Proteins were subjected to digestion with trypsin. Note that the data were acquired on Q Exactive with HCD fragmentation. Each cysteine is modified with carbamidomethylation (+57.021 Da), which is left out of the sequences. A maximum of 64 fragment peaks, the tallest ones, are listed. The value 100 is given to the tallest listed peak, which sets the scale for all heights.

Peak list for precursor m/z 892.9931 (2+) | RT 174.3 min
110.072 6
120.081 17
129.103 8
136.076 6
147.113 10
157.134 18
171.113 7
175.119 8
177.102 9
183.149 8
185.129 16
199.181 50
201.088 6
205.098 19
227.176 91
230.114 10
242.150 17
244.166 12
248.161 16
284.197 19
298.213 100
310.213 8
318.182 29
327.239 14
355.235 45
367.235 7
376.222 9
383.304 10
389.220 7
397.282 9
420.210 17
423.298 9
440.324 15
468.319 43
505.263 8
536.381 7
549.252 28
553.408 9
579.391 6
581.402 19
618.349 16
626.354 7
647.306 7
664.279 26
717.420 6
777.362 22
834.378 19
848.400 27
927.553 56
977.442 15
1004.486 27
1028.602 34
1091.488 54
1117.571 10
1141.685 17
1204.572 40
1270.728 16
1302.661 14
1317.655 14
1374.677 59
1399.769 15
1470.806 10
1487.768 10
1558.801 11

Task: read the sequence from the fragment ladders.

The precursor m/z of 892.9931 at charge 2+ translates to a neutral mass of 1783.972 Da.

Reading from the C-terminal end, the y series starts at water plus a proton (19.018):
y1 147.113: +128.095 = K
y2 248.161: +101.048 = T
y4 420.210: +172.049 = a gap (could be D + G, in either order)
y5 549.252: +129.042 = E
y6 664.279: +115.027 = D
y7 777.362: +113.083 = L/I
y8 848.400: +71.038 = A
y9 977.442: +129.042 = E
y10 1091.488: +114.046 = N
y11 1204.572: +113.084 = L/I
y12 1317.655: +113.083 = L/I
y13 1374.677: +57.022 = G
y14 1487.768: +113.091 = L/I
y15 1558.801: +71.033 = A
Gap from the last y ion to MH+: 226.18 = possibly L/I + L/I

b-ion series, N-terminus onward, starting at 1.007 (a proton):
b2 227.176: +226.169 = possibly L/I + L/I
b3 298.213: +71.037 = A
b5 468.319: +170.106 = a gap (could be A + V, or G + L/I, in either order)
b6 581.402: +113.083 = L/I

What the steps support is {226.169}ALGLLNEALDE{172.049}TK; they leave the rest open. Read L as L or I.

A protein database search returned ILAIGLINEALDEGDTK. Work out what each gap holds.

226.169 = IL (calculated 226.168)
172.049 = GD (calculated 172.048)
The peptide's calculated mass is 1783.957 Da.

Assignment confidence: 0.90
Ions assigned:
y1: 147.113
y2: 248.161
y4: 420.210
y5: 549.252
y6: 664.279
y7: 777.362
y8: 848.400
y9: 977.442
y10: 1091.488
y11: 1204.572
y12: 1317.655
y13: 1374.677
y14: 1487.768
y15: 1558.801
b2: 227.176
b3: 298.213
b5: 468.319
b6: 581.402
y1-H2O: 129.103
a2: 199.181
a5: 440.324
a6: 553.408
int(LA-CO): 157.134
int(IG): 171.113
int(LA): 185.129
int(EA): 201.088
int(AIG): 242.150
int(IGL): 284.197
int(LAIG): 355.235
int(IGLI): 397.282